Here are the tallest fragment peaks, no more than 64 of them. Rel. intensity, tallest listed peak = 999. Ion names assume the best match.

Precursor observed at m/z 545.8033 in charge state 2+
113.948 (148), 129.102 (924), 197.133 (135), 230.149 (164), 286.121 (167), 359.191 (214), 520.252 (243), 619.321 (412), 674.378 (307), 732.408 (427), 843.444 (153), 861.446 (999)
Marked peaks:
- 520.25: y4
- 619.32: y5
- 732.41: y6
- 861.45: y7
- 230.15: b2
- 359.19: b3
Top candidate: TKELVEICR (90%)
Molecular formula: C46H83N13O15S | Theoretical neutral mass: 1089.5852 Da | Matched intensity: 57% | Backbone bonds with an ion: 4 of 8 | Protein: Fructose-1,6-bisphosphate aldolase, class II (fba, A0A4P9CD99) | Species: Eubacterium maltosivorans | Precursor neutral mass: 1089.592 Da

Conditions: Sample: Eubacterium maltosivorans. The sample: material: cells; medium: basal medium with 2.5 g/L peptone and 2.5 g/L yeast extract; treatment: carnitine; dose: 20 mM; time: late exponential phase. The protein sample was treated with trypsin for digestion. Peptides were fragmented with HCD and the spectra were recorded on Orbitrap Exploris 480.